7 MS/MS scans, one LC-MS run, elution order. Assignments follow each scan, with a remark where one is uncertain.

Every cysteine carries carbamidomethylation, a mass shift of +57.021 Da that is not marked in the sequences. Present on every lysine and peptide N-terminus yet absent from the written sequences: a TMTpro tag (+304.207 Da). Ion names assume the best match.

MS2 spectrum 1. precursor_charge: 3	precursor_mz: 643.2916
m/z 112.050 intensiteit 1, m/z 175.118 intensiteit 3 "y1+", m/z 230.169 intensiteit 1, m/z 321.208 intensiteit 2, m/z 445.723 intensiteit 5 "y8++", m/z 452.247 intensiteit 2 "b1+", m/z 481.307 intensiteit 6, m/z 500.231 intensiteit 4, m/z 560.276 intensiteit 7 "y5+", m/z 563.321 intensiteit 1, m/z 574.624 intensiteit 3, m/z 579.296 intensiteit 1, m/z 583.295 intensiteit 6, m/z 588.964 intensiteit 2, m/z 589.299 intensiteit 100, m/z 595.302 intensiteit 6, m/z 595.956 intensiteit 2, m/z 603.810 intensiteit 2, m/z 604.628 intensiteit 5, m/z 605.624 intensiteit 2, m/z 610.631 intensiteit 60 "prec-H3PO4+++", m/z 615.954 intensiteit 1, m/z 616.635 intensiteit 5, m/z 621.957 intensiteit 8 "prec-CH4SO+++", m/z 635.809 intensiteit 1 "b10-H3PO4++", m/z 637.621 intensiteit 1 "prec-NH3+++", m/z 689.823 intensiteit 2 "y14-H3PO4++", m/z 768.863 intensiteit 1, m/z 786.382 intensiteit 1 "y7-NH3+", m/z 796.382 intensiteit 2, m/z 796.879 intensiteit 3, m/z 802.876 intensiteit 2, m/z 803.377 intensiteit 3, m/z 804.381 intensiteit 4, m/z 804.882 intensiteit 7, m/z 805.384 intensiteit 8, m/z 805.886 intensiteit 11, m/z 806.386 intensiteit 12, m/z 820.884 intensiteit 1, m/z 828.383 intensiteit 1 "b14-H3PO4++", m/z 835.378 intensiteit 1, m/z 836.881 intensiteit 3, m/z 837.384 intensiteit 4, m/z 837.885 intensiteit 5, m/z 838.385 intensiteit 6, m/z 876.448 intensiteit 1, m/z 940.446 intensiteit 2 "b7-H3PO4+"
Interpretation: M[Oxidation]FGGS[Phospho]GTSSRPSSNR
Est. probability: 40%
Alternatives: M[Oxidation]FGGSGT[Phospho]SSRPSSNR (confidence 15%); something else (confidence 45%)
Same sequence; the site is what is uncertain.
Precursor neutral mass: 1926.853 Da

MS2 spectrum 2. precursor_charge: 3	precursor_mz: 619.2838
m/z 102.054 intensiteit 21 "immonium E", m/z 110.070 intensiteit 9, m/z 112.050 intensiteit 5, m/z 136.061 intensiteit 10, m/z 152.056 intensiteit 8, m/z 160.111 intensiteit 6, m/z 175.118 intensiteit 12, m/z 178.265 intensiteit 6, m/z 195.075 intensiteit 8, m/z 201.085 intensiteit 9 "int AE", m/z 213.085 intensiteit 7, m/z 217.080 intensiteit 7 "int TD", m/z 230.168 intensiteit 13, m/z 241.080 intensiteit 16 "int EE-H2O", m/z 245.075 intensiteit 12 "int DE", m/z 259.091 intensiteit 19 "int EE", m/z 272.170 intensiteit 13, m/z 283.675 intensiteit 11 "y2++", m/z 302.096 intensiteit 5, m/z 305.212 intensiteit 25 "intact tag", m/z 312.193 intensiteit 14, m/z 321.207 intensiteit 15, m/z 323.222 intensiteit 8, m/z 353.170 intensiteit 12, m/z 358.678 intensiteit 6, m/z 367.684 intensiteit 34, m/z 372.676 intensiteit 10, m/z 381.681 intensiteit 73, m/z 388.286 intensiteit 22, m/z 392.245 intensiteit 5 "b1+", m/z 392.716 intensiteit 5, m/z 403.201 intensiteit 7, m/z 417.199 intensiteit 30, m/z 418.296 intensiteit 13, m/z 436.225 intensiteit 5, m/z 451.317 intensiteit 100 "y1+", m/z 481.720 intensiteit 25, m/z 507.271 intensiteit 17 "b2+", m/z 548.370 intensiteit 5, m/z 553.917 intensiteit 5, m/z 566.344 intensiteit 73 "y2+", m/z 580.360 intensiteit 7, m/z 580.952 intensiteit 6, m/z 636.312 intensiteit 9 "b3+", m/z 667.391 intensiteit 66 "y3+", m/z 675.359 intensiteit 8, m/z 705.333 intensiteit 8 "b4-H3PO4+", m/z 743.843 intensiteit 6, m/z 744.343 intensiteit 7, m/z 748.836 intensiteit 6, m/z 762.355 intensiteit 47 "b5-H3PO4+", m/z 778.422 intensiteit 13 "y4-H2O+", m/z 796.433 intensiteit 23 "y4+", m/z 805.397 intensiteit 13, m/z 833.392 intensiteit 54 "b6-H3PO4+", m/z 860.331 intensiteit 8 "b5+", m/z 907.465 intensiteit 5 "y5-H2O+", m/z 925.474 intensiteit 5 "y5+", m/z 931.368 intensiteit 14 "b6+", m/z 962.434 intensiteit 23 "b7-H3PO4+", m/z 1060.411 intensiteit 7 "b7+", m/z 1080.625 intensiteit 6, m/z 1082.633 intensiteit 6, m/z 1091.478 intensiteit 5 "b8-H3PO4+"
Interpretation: SDES[Phospho]GAEETDK
Est. probability: 99%
Alternatives: none in contention
Modified residues: phosphorylation on S4
Precursor error: -4.6 ppm
Precursor neutral mass: 1854.830 Da

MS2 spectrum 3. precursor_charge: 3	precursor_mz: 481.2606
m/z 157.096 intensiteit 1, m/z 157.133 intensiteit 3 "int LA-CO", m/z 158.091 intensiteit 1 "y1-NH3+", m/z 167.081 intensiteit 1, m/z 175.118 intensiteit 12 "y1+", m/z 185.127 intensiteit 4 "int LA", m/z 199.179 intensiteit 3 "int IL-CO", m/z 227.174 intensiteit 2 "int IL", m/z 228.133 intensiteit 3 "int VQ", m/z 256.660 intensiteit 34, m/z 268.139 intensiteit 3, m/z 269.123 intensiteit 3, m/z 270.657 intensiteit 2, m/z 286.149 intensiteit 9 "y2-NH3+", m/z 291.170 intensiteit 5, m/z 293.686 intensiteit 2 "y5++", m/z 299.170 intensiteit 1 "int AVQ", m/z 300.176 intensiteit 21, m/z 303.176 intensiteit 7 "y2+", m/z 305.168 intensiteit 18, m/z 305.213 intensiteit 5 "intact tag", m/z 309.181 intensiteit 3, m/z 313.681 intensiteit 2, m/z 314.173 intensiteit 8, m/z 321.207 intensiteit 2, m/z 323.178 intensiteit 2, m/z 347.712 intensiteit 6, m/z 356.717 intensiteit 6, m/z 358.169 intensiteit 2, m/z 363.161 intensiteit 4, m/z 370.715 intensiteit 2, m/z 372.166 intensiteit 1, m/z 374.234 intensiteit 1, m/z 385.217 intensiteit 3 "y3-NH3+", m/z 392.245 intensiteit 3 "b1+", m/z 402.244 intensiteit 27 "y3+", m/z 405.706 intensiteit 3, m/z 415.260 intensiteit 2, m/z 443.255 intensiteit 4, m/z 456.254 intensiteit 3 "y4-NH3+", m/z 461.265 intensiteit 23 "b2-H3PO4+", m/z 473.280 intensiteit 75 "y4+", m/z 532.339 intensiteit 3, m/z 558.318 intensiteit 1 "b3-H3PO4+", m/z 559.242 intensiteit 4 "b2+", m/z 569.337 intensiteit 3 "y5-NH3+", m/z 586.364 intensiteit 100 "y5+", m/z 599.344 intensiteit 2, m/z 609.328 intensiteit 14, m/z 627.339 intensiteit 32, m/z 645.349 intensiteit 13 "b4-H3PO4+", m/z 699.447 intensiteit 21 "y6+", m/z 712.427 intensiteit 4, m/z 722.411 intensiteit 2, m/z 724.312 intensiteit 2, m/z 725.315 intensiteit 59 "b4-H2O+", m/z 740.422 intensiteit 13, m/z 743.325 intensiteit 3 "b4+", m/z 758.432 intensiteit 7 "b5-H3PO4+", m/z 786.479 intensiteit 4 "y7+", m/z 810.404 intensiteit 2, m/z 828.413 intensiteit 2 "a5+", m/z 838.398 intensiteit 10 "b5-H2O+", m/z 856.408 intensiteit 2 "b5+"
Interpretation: SS[Phospho]PSILAVQR
Est. probability: 98%
Alternatives: none in contention
Modified residues: phosphorylation on S2
Precursor error: -4.3 ppm
Precursor neutral mass: 1440.760 Da

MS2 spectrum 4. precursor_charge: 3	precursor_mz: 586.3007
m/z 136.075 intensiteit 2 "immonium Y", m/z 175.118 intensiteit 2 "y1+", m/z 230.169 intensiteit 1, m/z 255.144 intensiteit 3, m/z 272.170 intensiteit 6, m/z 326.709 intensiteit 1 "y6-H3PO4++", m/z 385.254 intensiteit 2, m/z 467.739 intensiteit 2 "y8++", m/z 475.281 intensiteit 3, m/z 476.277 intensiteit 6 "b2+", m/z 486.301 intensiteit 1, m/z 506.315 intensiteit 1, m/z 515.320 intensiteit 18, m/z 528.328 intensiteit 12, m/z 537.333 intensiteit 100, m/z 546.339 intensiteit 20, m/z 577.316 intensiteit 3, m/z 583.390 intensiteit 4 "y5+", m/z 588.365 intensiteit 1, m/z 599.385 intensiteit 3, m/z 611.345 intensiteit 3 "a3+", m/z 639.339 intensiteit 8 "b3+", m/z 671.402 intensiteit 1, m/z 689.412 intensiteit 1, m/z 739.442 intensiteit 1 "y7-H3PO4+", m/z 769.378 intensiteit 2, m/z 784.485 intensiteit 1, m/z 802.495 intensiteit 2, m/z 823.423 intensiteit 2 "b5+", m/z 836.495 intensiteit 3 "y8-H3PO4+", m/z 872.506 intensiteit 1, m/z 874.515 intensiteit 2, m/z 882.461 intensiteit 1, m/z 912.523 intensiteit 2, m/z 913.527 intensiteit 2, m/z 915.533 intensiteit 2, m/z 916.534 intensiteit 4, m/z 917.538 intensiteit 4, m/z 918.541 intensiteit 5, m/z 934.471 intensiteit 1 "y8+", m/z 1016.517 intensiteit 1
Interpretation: GNYPSPSS[Phospho]PVIVR
Est. probability: 85%
Alternatives: something else (confidence 15%)
Modified residues: phosphorylation on S8
Precursor error: -4.5 ppm
Precursor neutral mass: 1755.880 Da

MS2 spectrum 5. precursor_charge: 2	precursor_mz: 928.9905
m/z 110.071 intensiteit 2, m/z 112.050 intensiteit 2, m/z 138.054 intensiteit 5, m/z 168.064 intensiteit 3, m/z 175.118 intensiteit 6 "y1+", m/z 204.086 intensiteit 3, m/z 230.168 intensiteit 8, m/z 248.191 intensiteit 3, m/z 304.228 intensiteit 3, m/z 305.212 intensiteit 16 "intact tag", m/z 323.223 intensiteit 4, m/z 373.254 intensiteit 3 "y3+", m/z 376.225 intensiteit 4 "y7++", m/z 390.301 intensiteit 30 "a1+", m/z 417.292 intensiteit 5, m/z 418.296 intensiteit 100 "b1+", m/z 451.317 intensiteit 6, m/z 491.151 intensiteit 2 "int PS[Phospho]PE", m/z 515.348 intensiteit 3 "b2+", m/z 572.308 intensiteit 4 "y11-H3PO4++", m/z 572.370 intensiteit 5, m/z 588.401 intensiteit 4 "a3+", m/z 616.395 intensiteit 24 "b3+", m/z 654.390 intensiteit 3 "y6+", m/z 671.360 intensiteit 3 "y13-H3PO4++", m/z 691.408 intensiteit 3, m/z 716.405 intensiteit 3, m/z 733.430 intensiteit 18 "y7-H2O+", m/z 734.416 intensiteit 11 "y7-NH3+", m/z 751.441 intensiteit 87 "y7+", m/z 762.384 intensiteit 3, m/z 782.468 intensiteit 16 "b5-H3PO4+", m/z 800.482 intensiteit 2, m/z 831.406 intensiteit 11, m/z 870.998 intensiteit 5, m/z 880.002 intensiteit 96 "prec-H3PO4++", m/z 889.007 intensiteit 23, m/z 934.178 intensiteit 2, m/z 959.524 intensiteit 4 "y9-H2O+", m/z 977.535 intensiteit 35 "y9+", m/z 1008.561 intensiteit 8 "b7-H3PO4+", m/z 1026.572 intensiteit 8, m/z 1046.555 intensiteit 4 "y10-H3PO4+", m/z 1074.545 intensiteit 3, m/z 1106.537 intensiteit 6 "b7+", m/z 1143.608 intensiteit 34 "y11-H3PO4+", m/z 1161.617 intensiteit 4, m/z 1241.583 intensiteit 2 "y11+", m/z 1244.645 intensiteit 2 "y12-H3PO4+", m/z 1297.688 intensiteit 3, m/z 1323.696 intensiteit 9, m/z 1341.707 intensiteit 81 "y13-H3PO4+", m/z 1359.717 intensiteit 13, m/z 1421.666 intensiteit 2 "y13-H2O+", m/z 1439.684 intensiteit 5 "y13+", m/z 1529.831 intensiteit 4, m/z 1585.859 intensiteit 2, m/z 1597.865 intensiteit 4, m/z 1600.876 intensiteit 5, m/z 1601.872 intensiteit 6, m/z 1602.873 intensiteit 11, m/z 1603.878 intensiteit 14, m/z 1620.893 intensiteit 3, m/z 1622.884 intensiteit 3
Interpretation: LPTPS[Phospho]PEPPPSVVR
Est. probability: 99%
Alternatives: none in contention
Modified residues: phosphorylation on S5
Precursor error: -5.7 ppm
Precursor neutral mass: 1855.966 Da

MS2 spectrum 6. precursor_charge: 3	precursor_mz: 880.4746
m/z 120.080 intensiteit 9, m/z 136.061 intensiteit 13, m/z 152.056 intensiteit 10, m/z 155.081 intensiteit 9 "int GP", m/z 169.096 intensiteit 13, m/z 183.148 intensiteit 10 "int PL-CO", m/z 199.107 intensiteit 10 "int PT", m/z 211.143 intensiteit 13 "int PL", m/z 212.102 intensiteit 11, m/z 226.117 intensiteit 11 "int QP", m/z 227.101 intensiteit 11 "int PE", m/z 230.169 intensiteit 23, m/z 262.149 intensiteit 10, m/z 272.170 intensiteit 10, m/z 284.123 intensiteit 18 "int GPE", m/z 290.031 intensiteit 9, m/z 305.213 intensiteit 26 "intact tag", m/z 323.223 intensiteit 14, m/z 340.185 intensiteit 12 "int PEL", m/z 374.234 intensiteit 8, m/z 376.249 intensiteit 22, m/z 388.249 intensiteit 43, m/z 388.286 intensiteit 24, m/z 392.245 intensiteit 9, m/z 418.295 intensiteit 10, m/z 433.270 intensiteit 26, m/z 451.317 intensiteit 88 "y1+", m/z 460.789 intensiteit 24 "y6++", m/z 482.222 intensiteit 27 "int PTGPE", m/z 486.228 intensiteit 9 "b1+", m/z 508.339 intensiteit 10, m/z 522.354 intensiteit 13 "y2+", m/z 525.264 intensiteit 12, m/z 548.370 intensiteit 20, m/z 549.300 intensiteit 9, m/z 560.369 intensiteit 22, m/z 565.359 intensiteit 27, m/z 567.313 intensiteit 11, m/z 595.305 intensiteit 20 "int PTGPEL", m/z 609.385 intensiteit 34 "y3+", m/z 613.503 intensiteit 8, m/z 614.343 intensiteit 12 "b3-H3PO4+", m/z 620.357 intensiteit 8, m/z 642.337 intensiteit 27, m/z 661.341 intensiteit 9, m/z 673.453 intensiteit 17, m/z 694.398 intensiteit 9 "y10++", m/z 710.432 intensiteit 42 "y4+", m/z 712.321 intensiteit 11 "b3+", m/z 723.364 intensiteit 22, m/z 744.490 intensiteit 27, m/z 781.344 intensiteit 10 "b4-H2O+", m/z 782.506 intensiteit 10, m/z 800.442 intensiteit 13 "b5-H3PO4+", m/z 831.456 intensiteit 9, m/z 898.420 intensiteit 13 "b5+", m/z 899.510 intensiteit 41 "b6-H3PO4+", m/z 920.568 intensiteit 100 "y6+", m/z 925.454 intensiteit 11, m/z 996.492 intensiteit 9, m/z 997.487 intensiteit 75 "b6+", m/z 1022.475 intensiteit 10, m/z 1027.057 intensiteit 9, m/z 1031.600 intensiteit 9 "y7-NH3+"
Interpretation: T[Phospho]PESVVPTGPELQPLTSAK
Est. probability: 99%
Alternatives: none in contention
Modified residues: phosphorylation on T1
Precursor error: -3.6 ppm
Precursor neutral mass: 2638.402 Da

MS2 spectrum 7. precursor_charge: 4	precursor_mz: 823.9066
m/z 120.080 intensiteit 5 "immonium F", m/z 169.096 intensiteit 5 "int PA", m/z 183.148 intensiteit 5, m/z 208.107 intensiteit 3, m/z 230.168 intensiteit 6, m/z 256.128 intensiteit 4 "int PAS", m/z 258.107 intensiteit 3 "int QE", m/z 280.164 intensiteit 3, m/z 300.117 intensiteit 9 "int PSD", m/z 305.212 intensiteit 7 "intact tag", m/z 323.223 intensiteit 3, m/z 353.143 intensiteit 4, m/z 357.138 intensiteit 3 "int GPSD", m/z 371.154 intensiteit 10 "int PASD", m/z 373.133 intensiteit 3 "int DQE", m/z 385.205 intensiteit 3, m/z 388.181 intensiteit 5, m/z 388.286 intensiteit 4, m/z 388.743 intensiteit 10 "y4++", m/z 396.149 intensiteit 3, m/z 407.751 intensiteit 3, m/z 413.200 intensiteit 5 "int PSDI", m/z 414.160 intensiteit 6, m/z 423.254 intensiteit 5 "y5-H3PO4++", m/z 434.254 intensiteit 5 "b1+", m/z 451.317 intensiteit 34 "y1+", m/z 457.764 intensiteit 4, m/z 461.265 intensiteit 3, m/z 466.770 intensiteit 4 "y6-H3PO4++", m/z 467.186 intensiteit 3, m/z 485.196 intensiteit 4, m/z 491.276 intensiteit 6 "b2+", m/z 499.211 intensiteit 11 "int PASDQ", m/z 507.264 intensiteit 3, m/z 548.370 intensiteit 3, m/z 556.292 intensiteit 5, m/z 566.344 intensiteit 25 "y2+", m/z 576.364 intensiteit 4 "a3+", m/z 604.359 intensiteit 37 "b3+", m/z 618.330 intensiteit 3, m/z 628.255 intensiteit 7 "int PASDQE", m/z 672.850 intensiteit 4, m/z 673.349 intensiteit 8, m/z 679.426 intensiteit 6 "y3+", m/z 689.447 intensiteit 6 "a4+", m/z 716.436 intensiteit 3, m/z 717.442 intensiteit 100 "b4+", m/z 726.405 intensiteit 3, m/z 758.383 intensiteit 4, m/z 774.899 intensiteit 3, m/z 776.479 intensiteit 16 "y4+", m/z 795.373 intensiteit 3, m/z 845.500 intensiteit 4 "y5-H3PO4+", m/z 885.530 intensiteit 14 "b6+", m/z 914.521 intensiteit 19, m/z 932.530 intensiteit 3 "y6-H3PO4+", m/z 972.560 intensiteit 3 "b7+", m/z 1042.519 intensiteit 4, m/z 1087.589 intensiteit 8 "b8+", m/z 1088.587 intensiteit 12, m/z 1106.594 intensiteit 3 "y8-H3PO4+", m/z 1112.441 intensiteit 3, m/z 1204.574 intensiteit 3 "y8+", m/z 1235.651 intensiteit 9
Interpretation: EGLLPASDQEAGGPSDIFSSSS[Phospho]PLDK
Est. probability: 99%
Alternatives: none in contention
Modified residues: phosphorylation on S22
Precursor error: -2.2 ppm
Precursor neutral mass: 3291.597 Da

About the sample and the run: Recorded for this sample: fraction: 1. Protein digestion was performed with trypsin. The fragmentation method was HCD.